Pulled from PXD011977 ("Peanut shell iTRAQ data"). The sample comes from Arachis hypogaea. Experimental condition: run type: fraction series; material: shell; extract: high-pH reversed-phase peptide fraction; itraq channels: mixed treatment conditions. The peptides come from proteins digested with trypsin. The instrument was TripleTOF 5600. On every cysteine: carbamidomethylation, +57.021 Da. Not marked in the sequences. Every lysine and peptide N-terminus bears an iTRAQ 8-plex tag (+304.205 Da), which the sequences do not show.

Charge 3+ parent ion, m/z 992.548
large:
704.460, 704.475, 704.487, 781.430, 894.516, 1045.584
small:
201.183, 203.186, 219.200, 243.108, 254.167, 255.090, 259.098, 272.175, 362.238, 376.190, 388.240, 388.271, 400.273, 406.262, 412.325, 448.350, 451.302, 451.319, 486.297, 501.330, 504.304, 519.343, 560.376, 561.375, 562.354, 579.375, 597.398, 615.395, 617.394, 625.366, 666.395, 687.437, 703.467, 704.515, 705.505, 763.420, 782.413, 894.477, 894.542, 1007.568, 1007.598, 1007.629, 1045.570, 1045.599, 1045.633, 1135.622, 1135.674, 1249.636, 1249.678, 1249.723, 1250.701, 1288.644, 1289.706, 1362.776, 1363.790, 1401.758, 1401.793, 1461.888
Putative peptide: TLFDLLQNIVLIQDPEDPRK (90%)
Mods: only the fixed ones; Elemental formula: C121[13C]14H223N33[15N]2O39; Monoisotopic mass: 2974.6953 Da; Share of listed intensity explained: 35%; Cleavages seen: 13 of 19; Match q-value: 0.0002; Residues the ladder does not order: F3-D4, I12-D14, P15-D17, P18-R19
Marked peaks:
- 451.319: y1
- 704.475: y3
- 1045.599: y6
- 1401.758: y9
- 406.262: b1
- 519.343: b2
- 781.430: b4
- 894.516: b5
- 1007.598: b6
- 1135.674: b7
- 1249.723: b8
- 1362.776: b9
- 1461.888: b10
- 687.437: y3-NH3
- 501.330: b2-H2O
- 763.420: b4-H2O
- 376.190: int(LFD)
- 1363.790: b9 M+1